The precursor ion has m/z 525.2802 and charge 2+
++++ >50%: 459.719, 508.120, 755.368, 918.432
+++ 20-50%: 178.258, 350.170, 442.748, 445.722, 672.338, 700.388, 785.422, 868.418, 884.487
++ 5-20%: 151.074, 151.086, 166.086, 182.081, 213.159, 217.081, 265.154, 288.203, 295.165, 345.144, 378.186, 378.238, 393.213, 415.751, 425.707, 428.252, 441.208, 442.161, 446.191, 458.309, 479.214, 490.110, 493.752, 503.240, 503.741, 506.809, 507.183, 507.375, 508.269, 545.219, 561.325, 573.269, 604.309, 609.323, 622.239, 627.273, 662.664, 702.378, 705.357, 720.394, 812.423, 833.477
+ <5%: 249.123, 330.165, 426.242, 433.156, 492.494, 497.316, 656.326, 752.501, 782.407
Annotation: 166.086 is y1 +F, 350.170 is y3 +PS, 479.214 is y4 +E, 720.394 is y6 +KL, 833.477 is y7 +I, 217.081 is b2 +SE, 330.165 is b3 +I, 700.388 is b6 +KLE, 702.378 is y6-H2O
ID: SEIKLEPSF
P(correct): 99%
Modified residues: none
Calculated mass: 1048.5441 Da
Mass error: +1.7 ppm
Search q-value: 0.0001
Precursor neutral mass: 1048.546 Da
Residues the ladder does not order: S1-E2, K4-L5, P7-S8
Apparently also in the isolation window: QVYGGVTYY, 2+, precursor 525.25. Ions: 182.081 is y1, 345.144 is y2, 446.191 is y3, 604.309 is b6, 705.357 is b7, 868.418 is b8

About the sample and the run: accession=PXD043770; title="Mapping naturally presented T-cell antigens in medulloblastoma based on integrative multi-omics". Organism(s): Homo sapiens. Sample conditions: material: brain tumor tissue; clinical group: medulloblastoma; extract: HLA class I immunoprecipitation (W6/32). The peptides under study were measured in the absence of a protease digestion step. Spectra were recorded on Orbitrap Fusion Lumos using CID fragmentation.